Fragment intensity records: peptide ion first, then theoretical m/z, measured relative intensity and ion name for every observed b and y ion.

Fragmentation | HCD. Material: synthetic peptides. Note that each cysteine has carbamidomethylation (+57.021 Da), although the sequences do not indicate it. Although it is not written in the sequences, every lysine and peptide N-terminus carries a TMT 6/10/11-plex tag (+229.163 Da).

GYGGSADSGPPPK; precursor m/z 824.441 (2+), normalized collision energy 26
1198.627:7.00 "y(11)+"
1078.500:8.00 "b(10)+"
997.552:5.00 "y(8)+"
981.448:32.01 "b(9)+"
926.514:8.00 "y(7)+"
924.426:15.00 "b(8)+"
837.394:100.00 "b(7)+"
811.488:96.00 "y(6)+"
724.456:16.00 "y(5)+"
722.367:9.00 "b(6)+"
667.434:37.99 "y(4)+"
651.330:5.00 "b(5)+"
570.381:18.99 "y(3)+"
564.298:4.00 "b(4)+"
507.276:3.00 "b(3)+"
473.328:9.00 "y(2)+"
450.255:9.00 "b(2)+"
376.276:6.00 "y(1)+"
287.192:6.00 "b(1)+"

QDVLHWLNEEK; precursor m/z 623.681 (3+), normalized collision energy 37
1184.626:1.00 "y(7)+"
1047.567:12.00 "y(6)+"
861.488:35.01 "y(5)+"
822.467:28.00 "b(5)+"
748.404:52.00 "y(4)+"
685.408:100.00 "b(4)+"
682.862:2.00 "b(9)++"
634.361:17.00 "y(3)+"
618.340:8.00 "b(8)++"
592.817:3.00 "y(7)++"
572.324:37.99 "b(3)+"
561.319:7.00 "b(7)++"
505.318:17.00 "y(2)+"
504.777:18.01 "b(6)++"
473.256:26.00 "b(2)+"
411.737:62.01 "b(5)++"
376.276:20.00 "y(1)+"
358.229:3.00 "b(1)+"

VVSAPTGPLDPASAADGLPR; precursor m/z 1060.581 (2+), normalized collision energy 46
954.500:34.01 "y(10)+"
857.448:1.00 "y(9)+"
841.498:3.00 "b(7)+"
786.410:2.00 "y(8)+"
784.477:2.00 "b(6)+"
699.378:2.00 "y(7)+"
628.341:2.00 "y(6)+"
586.376:15.00 "b(4)+"
557.304:3.00 "y(5)+"
515.339:49.00 "b(3)+"
442.277:100.00 "y(4)+"
428.307:49.00 "b(2)+"
385.256:2.00 "y(3)+"
329.239:83.98 "b(1)+"
272.172:26.00 "y(2)+"
175.119:16.00 "y(1)+"

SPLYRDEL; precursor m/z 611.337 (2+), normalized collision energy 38
905.473:91.02 "y(7)+"
808.420:8.00 "y(6)+"
695.336:8.00 "y(5)+"
690.402:47.00 "b(4)+"
545.790:40.99 "b(7)++"
527.339:100.00 "b(3)+"
481.269:79.00 "b(6)++"
453.240:6.00 "y(7)++"
423.755:23.00 "b(5)++"
317.202:91.02 "b(1)+"
132.102:11.00 "y(1)+"

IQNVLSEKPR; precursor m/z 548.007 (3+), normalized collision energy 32
1013.583:29.03 "b(7)+"
958.588:32.25 "y(6)+"
845.504:48.39 "y(5)+"
797.508:16.13 "b(5)+"
758.472:19.36 "y(4)+"
734.450:45.17 "b(9)++"
685.924:100.00 "b(8)++"
684.424:74.17 "b(4)+"
650.383:87.11 "y(9)++"
586.353:35.47 "y(8)++"
585.356:100.00 "b(3)+"
529.332:19.36 "y(7)++"
479.798:19.36 "y(6)++"
471.313:29.03 "b(2)+"
423.256:6.45 "y(5)++"
343.254:45.17 "b(1)+"
315.218:83.89 "y(3)++"
272.172:45.17 "y(2)+"
175.119:25.81 "y(1)+"

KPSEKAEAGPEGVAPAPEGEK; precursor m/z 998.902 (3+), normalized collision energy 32
1528.930:1.00 "b(8)+"
1466.769:3.00 "y(13)+"
1409.747:4.00 "y(12)+"
1310.215:4.00 "b(20)++"
1217.183:5.00 "b(18)++"
1204.639:16.00 "y(20)++"
1183.652:11.00 "y(10)+"
1126.631:4.00 "y(9)+"
1104.136:18.01 "b(16)++"
1068.617:2.00 "b(15)++"
1048.075:4.00 "y(17)++"
1027.562:37.01 "y(8)+"
1020.091:100.00 "b(14)++"
984.572:85.99 "b(13)++"
956.525:91.02 "y(7)+"
935.038:35.01 "b(12)++"
906.527:30.00 "b(11)++"
900.555:5.00 "b(4)+"
859.472:8.00 "y(6)+"
842.006:2.00 "b(10)++"
793.479:30.00 "b(9)++"
788.435:56.98 "y(5)+"
764.969:33.01 "b(8)++"
733.888:3.00 "y(13)++"
729.450:42.99 "b(7)++"
705.377:4.00 "y(12)++"
691.382:3.00 "y(4)+"
664.929:11.00 "b(6)++"
629.410:9.00 "b(5)++"
587.428:46.00 "b(1)+"
562.340:29.00 "y(3)+"
514.285:6.00 "y(8)++"
505.318:3.00 "y(2)+"
478.766:8.00 "y(7)++"
450.781:2.00 "b(4)++"
394.721:18.99 "y(5)++"
376.276:25.00 "y(1)+"
294.218:1.00 "b(1)++"

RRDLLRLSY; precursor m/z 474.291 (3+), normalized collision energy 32
879.493:58.98 "y(7)+"
764.466:100.00 "y(6)+"
651.382:10.25 "y(5)+"
538.298:5.13 "y(4)+"
518.301:12.82 "y(8)++"
442.287:3.85 "b(5)++"
386.271:15.38 "b(1)+"
329.203:26.93 "b(3)++"
271.690:70.51 "b(2)++"
269.113:12.82 "y(2)+"
193.639:3.85 "b(1)++"
182.081:25.63 "y(1)+"

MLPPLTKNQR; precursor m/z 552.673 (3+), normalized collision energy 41
1182.716:23.00 "y(8)+"
1085.663:22.00 "y(7)+"
988.610:3.00 "y(6)+"
882.532:2.00 "b(6)+"
875.526:5.00 "y(5)+"
781.484:4.00 "b(5)+"
774.478:3.00 "y(4)+"
741.449:7.00 "b(9)++"
677.420:3.00 "b(8)++"
648.404:7.00 "y(9)++"
620.399:3.00 "b(7)++"
591.861:64.01 "y(8)++"
571.348:4.00 "b(3)+"
543.335:22.00 "y(7)++"
494.809:2.00 "y(6)++"
474.295:100.00 "b(2)+"
438.267:2.00 "y(5)++"
417.220:5.00 "y(3)+"
387.743:2.00 "y(4)++"
361.211:68.99 "b(1)+"
303.178:3.00 "y(2)+"
175.119:28.00 "y(1)+"

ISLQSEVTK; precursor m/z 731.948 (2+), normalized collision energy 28
1120.641:33.33 "y(8)+"
792.466:66.65 "y(5)+"
671.429:33.33 "b(4)+"
576.392:33.33 "y(3)+"
543.370:33.33 "b(3)+"
477.323:66.65 "y(2)+"
430.286:33.33 "b(2)+"
376.276:33.33 "y(1)+"
343.254:100.00 "b(1)+"

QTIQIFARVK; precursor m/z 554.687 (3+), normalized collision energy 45
1304.825:13.00 "y(9)+"
1203.777:6.00 "y(8)+"
1090.693:18.01 "y(7)+"
1031.609:10.00 "b(7)+"
962.635:14.00 "y(6)+"
960.572:6.00 "b(6)+"
849.551:14.00 "y(5)+"
813.503:34.01 "b(5)+"
700.419:96.00 "b(4)+"
652.916:12.00 "y(9)++"
594.359:8.00 "b(8)++"
572.361:79.00 "b(3)+"
475.344:54.00 "y(2)+"
459.276:100.00 "b(2)+"
376.276:89.01 "y(1)+"
358.229:62.01 "b(1)+"
120.081:83.01 "immonium F"

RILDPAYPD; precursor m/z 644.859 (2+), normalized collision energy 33
1058.620:26.00 "b(7)+"
895.556:17.00 "b(6)+"
727.466:52.98 "b(4)+"
612.439:2.00 "b(3)+"
578.340:6.00 "b(8)++"
562.251:11.00 "y(5)+"
529.813:47.00 "b(7)++"
448.282:25.00 "b(6)++"
412.763:4.00 "b(5)++"
394.161:14.00 "y(3)+"
386.271:2.00 "b(1)+"
364.237:56.01 "b(4)++"
231.098:100.00 "y(2)+"